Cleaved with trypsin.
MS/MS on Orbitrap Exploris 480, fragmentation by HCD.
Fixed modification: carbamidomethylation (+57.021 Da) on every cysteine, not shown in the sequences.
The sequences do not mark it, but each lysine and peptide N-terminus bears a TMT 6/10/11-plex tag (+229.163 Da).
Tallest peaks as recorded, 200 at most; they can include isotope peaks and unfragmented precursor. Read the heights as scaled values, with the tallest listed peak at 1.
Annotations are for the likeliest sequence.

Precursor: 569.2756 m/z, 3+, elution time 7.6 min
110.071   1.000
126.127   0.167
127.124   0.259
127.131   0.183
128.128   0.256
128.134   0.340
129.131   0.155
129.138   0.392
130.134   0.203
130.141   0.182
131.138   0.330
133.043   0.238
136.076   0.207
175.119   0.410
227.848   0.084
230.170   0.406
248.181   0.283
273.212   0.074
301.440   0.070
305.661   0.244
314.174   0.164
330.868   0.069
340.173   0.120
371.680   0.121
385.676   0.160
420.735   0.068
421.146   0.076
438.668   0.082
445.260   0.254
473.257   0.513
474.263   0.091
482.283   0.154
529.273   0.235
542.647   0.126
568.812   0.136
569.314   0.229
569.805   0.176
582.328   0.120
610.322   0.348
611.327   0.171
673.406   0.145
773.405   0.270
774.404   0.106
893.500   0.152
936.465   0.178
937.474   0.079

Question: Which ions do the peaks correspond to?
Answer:
  110.071 Imm-H
  126.127 tag reporter
  127.124 tag reporter
  127.131 tag reporter
  128.128 tag reporter
  128.134 tag reporter
  129.131 tag reporter
  129.138 tag reporter
  130.134 tag reporter
  130.141 tag reporter
  131.138 tag reporter
  133.043 Imm-C(cam)
  136.076 Imm-Y
  175.119 y1
  230.170 cleaved tag
  305.661 b4++
  385.676 b5++
  445.260 a3
  473.257 b3
  474.263 b3 M+1
  482.283 y4
  610.322 b4
  611.327 b4 M+1
  773.405 y6
  774.404 y6 M+1
  936.465 y7
  937.474 y7 M+1

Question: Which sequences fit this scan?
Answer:
1) GGEHCYYQGHIR (98%)

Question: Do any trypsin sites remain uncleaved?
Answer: No.

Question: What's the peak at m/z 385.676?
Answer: That peak, m/z 385.676, is b5++: the first 5 residues (GGEHC), charge 2+.

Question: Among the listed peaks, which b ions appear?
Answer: b3, b4 and b5.